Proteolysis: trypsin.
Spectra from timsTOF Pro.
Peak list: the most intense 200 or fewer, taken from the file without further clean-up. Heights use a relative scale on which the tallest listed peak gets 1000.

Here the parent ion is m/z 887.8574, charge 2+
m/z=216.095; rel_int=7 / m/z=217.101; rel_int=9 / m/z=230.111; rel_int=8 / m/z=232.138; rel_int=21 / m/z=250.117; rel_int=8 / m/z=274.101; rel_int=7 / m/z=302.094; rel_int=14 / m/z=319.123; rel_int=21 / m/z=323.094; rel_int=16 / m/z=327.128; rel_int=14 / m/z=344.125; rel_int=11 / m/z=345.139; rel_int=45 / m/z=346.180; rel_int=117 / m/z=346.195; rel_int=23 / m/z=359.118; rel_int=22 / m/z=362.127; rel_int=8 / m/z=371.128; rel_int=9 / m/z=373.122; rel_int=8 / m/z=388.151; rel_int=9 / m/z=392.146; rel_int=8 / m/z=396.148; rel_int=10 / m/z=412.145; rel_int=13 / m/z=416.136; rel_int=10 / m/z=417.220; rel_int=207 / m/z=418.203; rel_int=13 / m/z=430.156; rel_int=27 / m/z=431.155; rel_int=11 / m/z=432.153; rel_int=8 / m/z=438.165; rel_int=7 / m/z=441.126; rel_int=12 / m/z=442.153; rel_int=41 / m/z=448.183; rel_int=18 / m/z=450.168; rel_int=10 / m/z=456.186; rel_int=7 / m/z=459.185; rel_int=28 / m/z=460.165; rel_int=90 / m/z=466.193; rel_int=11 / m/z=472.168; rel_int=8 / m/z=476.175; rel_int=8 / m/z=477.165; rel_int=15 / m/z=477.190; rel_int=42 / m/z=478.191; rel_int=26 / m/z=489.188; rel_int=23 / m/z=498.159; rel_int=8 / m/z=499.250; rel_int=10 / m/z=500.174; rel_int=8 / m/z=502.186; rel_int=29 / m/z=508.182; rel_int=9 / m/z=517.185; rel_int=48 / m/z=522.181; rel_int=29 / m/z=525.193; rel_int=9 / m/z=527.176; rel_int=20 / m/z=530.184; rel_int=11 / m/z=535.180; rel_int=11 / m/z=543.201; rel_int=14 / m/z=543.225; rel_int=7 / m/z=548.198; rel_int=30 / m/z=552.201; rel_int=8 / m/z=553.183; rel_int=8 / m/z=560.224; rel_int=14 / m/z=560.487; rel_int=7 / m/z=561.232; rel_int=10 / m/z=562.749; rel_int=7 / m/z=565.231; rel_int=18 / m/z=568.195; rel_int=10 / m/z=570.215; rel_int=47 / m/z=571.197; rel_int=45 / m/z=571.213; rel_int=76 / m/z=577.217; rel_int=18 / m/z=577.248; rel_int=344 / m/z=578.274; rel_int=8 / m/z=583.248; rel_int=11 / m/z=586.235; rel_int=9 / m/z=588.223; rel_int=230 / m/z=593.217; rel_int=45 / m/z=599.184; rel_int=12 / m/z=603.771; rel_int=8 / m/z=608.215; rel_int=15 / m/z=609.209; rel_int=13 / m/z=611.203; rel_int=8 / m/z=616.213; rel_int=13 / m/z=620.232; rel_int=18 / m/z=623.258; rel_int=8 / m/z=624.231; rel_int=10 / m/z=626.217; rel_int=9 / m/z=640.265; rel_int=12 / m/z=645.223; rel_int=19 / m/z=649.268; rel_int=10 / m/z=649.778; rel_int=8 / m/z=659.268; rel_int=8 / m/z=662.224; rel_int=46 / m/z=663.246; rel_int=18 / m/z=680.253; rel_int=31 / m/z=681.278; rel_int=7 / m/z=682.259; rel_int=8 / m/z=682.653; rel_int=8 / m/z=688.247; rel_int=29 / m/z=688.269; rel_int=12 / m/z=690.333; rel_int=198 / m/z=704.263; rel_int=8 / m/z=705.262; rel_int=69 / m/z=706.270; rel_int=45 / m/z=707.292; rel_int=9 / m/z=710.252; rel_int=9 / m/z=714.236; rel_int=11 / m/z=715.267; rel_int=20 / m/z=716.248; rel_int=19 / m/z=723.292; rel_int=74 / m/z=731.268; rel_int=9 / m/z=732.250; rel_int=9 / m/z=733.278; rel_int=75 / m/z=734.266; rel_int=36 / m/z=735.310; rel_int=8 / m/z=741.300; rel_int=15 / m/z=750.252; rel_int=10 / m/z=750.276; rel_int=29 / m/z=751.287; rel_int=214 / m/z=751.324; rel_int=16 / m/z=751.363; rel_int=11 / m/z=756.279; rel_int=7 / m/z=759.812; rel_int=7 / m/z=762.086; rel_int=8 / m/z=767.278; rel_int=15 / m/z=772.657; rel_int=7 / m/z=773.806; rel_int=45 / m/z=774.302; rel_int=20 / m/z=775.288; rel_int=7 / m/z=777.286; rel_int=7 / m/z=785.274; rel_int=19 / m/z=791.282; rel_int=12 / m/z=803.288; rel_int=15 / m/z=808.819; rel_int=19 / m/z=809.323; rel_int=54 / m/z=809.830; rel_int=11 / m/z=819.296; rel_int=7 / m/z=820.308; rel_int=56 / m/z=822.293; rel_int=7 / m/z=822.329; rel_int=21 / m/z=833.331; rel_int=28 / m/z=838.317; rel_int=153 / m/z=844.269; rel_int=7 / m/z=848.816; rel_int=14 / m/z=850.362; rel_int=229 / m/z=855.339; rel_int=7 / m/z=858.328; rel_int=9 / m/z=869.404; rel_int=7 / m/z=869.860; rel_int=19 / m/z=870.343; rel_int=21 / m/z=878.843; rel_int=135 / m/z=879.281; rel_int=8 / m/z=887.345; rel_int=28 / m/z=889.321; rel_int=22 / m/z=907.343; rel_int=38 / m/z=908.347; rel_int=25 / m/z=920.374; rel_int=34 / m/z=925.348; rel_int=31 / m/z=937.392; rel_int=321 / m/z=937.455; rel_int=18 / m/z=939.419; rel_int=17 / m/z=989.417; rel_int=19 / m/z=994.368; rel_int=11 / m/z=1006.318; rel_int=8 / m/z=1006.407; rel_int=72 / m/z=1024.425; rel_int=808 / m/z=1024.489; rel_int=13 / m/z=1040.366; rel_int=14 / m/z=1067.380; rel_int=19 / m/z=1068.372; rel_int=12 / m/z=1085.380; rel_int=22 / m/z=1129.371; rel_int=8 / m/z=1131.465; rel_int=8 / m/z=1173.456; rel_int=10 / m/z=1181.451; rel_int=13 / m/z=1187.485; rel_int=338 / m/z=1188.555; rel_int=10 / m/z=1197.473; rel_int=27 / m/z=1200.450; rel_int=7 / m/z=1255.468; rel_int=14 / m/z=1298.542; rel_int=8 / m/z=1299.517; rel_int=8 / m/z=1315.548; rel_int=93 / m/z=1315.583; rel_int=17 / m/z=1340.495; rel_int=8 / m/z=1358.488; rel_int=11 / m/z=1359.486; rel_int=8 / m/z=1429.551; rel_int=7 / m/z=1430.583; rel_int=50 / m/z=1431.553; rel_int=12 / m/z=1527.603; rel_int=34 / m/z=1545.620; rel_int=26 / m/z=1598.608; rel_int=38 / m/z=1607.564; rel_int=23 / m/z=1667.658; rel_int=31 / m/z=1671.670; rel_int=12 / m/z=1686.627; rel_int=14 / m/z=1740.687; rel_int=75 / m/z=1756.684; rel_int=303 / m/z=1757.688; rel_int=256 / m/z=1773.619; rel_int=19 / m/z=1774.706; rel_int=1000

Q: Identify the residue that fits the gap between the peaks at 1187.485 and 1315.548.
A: Here the gap is 128.063, a match for glutamine (Q) with its residue mass of 128.059.

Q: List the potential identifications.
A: ASADDQYSSC[+57.0215]LC[+57.0215]ANGR
Estimated confidence: 0.99
Alternatives: nothing close

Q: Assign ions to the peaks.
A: 230.11 = b3; 232.14 = y2; 274.10 = int SAD; 302.09 = int ADD; 327.13 = b4-H2O; 345.14 = b4; 346.18 = y3; 359.12 = int DDQ; 417.22 = y4; 430.16 = int ADDQ; 431.16 = int ADDQ 13C; 442.15 = b5-H2O; 448.18 = int SSC[+57.0215]L; 460.17 = b5; 466.19 = int QYSS; 498.16 = int YSSC[+57.0215]; 522.18 = int DDQY; 560.22 = y5-NH3; 570.22 = b6-H2O; 571.20 = b6-NH3; 577.25 = y5; 588.22 = b6; 649.27 = y11-H2O(2+); 690.33 = y6; 723.29 = a7; 733.28 = b7-H2O; 734.27 = b7-NH3; 751.29 = b7; 808.82 = y14(2+); 820.31 = b8-H2O; 833.33 = y7-NH3; 838.32 = b8; 850.36 = y7; 878.84 = precursor-H2O(2+); 907.34 = b9-H2O; 908.35 = b9-H2O 13C; 920.37 = y8-NH3; 925.35 = b9; 937.39 = y8; 1006.41 = y9-H2O; 1024.43 = y9; 1085.38 = b10; 1187.49 = y10; 1315.55 = y11; 1358.49 = b12; 1359.49 = b12 13C; 1430.58 = y12; 1686.63 = y15-NH3; 1774.71 = precursor

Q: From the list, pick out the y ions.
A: y2, y3, y4, y5, y6, y7, y8, y9, y10, y11, y12 and y14.

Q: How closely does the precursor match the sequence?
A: theoretical_mz=887.8596; error=-2.5 ppm.

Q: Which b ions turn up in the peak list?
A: b3, b4, b5, b6, b7, b8, b9, b10 and b12.